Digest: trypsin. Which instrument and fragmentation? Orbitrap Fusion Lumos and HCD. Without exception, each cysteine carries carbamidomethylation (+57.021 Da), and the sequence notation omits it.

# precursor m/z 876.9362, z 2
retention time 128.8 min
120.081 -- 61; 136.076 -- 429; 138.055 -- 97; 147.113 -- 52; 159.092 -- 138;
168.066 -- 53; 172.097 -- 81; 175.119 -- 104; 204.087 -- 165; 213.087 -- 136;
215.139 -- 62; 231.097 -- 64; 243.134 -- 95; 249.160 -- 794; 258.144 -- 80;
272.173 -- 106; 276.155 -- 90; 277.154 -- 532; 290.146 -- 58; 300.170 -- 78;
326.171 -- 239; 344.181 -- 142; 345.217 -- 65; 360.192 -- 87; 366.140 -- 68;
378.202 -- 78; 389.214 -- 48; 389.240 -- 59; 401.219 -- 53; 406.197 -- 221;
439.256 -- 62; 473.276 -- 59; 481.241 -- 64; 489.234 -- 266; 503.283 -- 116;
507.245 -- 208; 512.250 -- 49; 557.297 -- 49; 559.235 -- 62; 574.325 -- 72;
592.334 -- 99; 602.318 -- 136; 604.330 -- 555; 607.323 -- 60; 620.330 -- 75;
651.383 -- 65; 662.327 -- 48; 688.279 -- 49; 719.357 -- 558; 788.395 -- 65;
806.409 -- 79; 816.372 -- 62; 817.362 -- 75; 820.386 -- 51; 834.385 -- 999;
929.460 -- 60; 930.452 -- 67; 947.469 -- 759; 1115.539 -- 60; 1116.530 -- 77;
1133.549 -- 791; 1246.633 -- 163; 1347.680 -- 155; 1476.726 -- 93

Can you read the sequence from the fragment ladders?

Charge 2+ and m/z 876.9362 put the neutral mass of the precursor at 1751.858 Da.

y series, C-terminal end first, starting from the mass of water plus a proton (19.018):
y1 147.113: +128.095 = K
y2 276.155: +129.042 = E
y3 389.240: +113.085 = L/I
y4 503.283: +114.043 = N
y5 604.330: +101.047 = T
y6 719.357: +115.027 = a mass that would fit D
y7 834.385: +115.028 = D
y8 947.469: +113.084 = L/I
y9 1133.549: +186.080 = W
y10 1246.633: +113.084 = L/I
y11 1347.680: +101.047 = T
y12 1476.726: +129.046 = E
Delta mass, final y ion to intact peptide (MH+): 276.14 = a gap that may be L/I + Y (this step gives no order)

The b ladder begins at 1.007 (a proton) and is read from the N-terminus:
b2 277.154: +276.147 = a gap that may be L/I + Y (this step gives no order)
b3 406.197: +129.043 = E
b4 507.245: +101.048 = T
b5 620.330: +113.085 = L/I
b6 806.409: +186.079 = W

From these steps alone: <276.147>ETLWLD<115.027>TNLEK. Mass does not tell L from I, so L stands for either.

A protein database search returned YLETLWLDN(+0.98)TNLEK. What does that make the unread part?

YL weighs 276.147, for the gap of 276.147.
N(+0.98) weighs 115.027, for the gap of 115.027.
The whole peptide comes to 1751.862 Da, against 1751.858 measured.

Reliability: 0.98
Explained peaks: 136.08 = immonium Y, 147.11 = y1+, 159.09 = immonium W, 213.09 = int ET-H2O, 215.14 = int TL, 231.10 = int ET, 243.13 = int LE, 249.16 = a2+, 258.14 = y2-H2O+, 276.16 = y2+, 277.15 = b2+, 300.17 = int LW, 326.17 = int LET-H2O, 344.18 = int LET, 378.20 = a3+, 389.24 = y3+, 401.22 = int TLW, 406.20 = b3+, 489.23 = b4-H2O+, 503.28 = y4+, 507.25 = b4+, 592.33 = a5+, 602.32 = b5-H2O+, 604.33 = y5+, 620.33 = b5+, 719.36 = y6+, 788.40 = b6-H2O+, 806.41 = b6+, 816.37 = y7-H2O+, 817.36 = y7-NH3+, 834.39 = y7+, 929.46 = y8-H2O+, 947.47 = y8+, 1115.54 = y9-H2O+, 1116.53 = y9-NH3+, 1133.55 = y9+, 1246.63 = y10+, 1347.68 = y11+, 1476.73 = y12+